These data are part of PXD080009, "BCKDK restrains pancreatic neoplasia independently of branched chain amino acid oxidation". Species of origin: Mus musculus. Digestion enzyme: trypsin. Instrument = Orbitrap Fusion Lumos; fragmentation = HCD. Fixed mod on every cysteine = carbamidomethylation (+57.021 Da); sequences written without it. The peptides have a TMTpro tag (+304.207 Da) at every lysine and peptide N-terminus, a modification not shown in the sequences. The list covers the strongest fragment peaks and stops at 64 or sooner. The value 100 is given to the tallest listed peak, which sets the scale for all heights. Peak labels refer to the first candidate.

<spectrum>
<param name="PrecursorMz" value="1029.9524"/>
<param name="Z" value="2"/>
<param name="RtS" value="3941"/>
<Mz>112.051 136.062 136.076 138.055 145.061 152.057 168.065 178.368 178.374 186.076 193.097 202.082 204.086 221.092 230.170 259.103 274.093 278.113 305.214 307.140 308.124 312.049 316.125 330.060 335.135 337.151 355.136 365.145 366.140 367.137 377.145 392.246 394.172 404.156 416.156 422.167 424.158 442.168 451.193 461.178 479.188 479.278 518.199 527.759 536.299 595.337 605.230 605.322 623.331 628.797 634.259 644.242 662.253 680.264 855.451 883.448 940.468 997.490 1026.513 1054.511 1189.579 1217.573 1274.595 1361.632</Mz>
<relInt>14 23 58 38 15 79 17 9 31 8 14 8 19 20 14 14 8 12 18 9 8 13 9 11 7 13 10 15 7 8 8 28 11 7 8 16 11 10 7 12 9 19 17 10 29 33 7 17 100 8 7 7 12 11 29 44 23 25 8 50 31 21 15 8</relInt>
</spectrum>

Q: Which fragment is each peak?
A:
* 136.076 = Y immonium
* 145.061 = y2-H2O
* 193.097 = YG-CO internal
* 202.082 = GSG internal
* 221.092 = YG internal
* 259.103 = GSGG internal
* 278.113 = YGG internal
* 305.214 = intact tag
* 308.124 = y3-H2O
* 335.135 = YGGG internal
* 365.145 = y4-H2O
* 392.246 = b1
* 422.167 = y5-H2O
* 479.278 = b2
* 536.299 = b3
* 595.337 = a4
* 605.322 = b4-H2O
* 623.331 = b4
* 680.264 = y9-H2O
* 855.451 = a6
* 883.448 = b6
* 940.468 = b7
* 997.490 = b8
* 1026.513 = a9
* 1054.511 = b9
* 1189.579 = a10
* 1217.573 = b10
* 1274.595 = b11
* 1361.632 = b12

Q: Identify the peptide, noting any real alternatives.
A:
  SSGSPYGGGYGSGGGSGGYGS: almost certain, 99%